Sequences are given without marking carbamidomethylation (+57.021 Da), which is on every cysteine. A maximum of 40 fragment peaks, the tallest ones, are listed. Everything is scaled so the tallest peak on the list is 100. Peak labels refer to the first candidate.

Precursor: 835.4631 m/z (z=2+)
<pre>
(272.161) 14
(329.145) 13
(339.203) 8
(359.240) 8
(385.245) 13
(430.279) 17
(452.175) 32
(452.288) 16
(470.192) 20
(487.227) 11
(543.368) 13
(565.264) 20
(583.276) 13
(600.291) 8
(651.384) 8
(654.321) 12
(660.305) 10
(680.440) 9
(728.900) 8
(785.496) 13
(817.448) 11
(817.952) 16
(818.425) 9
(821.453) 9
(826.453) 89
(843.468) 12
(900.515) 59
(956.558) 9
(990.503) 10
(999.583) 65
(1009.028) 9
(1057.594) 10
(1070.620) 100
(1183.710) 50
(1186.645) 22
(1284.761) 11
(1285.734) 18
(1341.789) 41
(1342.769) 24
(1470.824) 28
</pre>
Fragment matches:
- y3, 359.240
- y4, 430.279
- y5, 543.368
- y7, 785.496
- y8, 900.515
- y9, 999.583
- y10, 1070.620
- y11, 1183.710
- y12, 1284.761
- y13, 1341.789
- y14, 1470.824
- b3, 329.145
- b6, 600.291
- b5-NH3, 470.192
- b6-NH3, 583.276
- b7-NH3, 654.321
- p-H2O 2+, 826.453
- internal GTL, 272.161
- internal TLAV, 385.245
Best candidate: QAEGTLAVDELLALAR
Match probability: 0.99
Elemental formula: C72H124N20O25 | Monoisotopic mass: 1668.9046 Da | Share of listed intensity explained: 68% | Bonds covered: 11 of 15 | Protein match: Non-ribosomal peptide synthetase/polyketide synthase (MXAN_3779, Q1D5W2) | Residues: 8498-8513 | Organism: Myxococcus xanthus

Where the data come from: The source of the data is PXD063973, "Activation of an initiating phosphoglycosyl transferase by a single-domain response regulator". Species sampled: Myxococcus xanthus DK 1622. Sample conditions: strain: DK1622 background; material: cells. Peptides were produced with trypsin as the protease. Precursors were fragmented using HCD; instrument: Orbitrap Exploris 480.